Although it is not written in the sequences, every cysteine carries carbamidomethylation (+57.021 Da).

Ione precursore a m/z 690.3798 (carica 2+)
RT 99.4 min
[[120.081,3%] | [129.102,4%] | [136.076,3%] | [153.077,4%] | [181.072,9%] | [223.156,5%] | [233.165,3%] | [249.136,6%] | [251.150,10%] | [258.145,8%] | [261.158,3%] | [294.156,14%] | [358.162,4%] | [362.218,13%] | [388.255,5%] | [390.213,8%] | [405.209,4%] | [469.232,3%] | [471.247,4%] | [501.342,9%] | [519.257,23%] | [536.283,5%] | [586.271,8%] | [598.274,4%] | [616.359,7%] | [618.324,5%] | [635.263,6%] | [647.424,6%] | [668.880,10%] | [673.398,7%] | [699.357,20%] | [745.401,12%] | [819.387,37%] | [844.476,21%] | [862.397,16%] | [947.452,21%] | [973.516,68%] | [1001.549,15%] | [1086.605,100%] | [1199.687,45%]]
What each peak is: {"y3": 388.26, "y4": 501.34, "y5": 616.36, "y6": 745.40, "y7": 844.48, "y8": 973.52, "y9": 1086.61, "y10": 1199.69, "b1": 181.07, "b2": 294.16, "b4": 536.28, "y1-18": 129.10, "y2-17": 258.15, "a1": 153.08, "internal EVE": 358.16, "internal LEVE": 471.25}
First choice: [+43.0058]-HLLEVEDLLQK
Est. probability: 0.90
PTMs: carbamylation on the N-terminus
Chemical formula: C61H102N16O20
Calculated mass: 1378.7456 Da
Matched intensity: 57%
Bonds covered: 8 of 10
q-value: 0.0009

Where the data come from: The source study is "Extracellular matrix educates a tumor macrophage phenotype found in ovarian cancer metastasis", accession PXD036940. The specimen is from Homo sapiens. The sample: clinical group: ovarian cancer metastasis; extract: ECM enrichment, urea solubilization, trypsin digest. Digestion of the proteins employed trypsin. Spectra were acquired on Q Exactive.